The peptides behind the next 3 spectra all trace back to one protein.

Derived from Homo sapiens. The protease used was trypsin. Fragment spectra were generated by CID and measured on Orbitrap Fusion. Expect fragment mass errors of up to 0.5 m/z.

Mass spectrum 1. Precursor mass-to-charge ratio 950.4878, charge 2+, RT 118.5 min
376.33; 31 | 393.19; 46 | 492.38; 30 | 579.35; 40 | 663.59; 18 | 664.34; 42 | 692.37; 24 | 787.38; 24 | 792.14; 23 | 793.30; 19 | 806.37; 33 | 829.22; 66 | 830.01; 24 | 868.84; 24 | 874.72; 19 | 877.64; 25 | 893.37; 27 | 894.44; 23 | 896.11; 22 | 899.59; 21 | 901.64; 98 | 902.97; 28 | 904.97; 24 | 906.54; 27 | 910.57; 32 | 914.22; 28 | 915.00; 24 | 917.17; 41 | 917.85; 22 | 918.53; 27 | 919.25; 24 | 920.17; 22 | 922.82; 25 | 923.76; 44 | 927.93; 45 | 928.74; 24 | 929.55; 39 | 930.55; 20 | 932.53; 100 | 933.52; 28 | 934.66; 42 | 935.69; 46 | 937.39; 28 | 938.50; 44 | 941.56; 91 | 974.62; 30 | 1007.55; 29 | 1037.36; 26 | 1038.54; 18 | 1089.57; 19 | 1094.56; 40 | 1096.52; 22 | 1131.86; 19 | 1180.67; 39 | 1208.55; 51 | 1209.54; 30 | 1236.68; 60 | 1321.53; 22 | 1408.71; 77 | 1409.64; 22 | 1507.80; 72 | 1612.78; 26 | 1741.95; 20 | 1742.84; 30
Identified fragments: 664.34 (y5) | 906.54 (y7 +LE) | 1007.55 (y8 +T) | 1094.56 (y9 +S) | 1208.55 (y10 +N) | 1321.53 (y11 +I) | 1408.71 (y12 +S) | 1507.80 (y13 +V) | 393.19 (b1 +[TMT6plex]-Y) | 492.38 (b2 +V) | 579.35 (b3 +S) | 692.37 (b4 +I) | 806.37 (b5 +N) | 893.37 (b6 +S) | 1236.68 (b9 +TLE) | 1612.78 (b12 +SC[Carbamidomethyl]E) | 1089.57 (b8-H2O) | 941.56 (precursor-H2O 2+) | 1209.54 (y10 isotope) | 1409.64 (y12 isotope)
Matches:
  [TMT6plex]-YVSINSTLESC[Carbamidomethyl]ELR, 0.99

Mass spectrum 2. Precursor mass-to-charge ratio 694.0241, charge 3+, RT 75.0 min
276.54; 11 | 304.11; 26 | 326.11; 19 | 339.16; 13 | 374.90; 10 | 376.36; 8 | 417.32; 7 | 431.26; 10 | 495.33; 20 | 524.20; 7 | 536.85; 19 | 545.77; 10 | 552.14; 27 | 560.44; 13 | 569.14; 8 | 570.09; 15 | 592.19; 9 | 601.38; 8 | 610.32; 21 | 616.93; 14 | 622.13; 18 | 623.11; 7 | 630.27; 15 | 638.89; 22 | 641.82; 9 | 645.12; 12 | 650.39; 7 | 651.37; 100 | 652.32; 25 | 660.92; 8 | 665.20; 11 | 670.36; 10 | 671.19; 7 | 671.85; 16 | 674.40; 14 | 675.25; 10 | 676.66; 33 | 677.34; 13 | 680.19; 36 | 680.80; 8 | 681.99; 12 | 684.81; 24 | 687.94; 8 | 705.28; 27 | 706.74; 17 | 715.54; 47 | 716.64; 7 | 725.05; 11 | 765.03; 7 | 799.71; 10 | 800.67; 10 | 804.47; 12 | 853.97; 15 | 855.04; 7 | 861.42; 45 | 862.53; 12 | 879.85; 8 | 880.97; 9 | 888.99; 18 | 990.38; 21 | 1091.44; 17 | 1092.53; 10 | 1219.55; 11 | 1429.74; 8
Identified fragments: 304.11 (y2 +ER) | 705.28 (y6) | 804.47 (y7 +V) | 990.38 (y9 +EG) | 1091.44 (y10 +T) | 1429.74 (y13 +PIQ) | 715.54 (y13 2+) | 765.03 (y14 2+ +V) | 552.14 (b3 +[TMT6plex]-NAH) | 276.54 (b3 2+) | 651.37 (b4 +V) | 326.11 (b4 2+) | 374.90 (b5 2+ +P) | 495.33 (b7 2+ +IQ) | 545.77 (b8 2+ +T) | 638.89 (b10 2+ +EG) | 888.99 (b15 2+) | 536.85 (b8-H2O 2+) | 524.20 (a3) | 431.26 (y8 2+ or b6 2+) | 610.32 (b9 2+ or y11 2+) | 861.42 (b6 or y8) | 1219.55 (y11 or b9) | 652.32 (b4 isotope) | 1092.53 (y10 isotope)
Matches:
  [TMT6plex]-NAHVPIQTEGVNTADER, 0.99

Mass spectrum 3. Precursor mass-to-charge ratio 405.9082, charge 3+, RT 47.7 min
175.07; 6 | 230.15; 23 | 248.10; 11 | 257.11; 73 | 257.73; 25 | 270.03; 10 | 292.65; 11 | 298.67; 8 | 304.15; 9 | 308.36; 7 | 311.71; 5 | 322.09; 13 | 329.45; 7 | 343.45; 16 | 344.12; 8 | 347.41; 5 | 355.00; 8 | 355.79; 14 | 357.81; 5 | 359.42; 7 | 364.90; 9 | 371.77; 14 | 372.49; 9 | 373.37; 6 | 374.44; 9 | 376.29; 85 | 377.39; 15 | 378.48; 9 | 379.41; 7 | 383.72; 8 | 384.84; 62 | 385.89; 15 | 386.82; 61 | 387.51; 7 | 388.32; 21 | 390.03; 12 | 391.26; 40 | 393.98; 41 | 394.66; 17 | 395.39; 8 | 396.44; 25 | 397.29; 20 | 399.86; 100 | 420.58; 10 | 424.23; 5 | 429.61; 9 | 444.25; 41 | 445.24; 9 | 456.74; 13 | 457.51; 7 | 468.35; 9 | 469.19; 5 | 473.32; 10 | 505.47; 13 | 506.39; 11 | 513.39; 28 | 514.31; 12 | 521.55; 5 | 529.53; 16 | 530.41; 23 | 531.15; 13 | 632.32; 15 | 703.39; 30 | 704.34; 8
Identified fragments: 376.29 (y1 +K[TMT6plex]) | 513.39 (y2 +H) | 386.82 (y5 2+ +STA) | 632.32 (b4) | 703.39 (b5 +A) | 343.45 (y4 2+ or b5-H2O 2+) | 444.25 (b2 or y6 2+) | 399.86 (precursor-H2O 3+) | 377.39 (y1 isotope) | 514.31 (y2 isotope) | 704.34 (b5 isotope)
Matches:
  [TMT6plex]-VDSTAHK[TMT6plex], 0.98

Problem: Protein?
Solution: Protein TASOR 2 (TASOR2, Q5VWN6).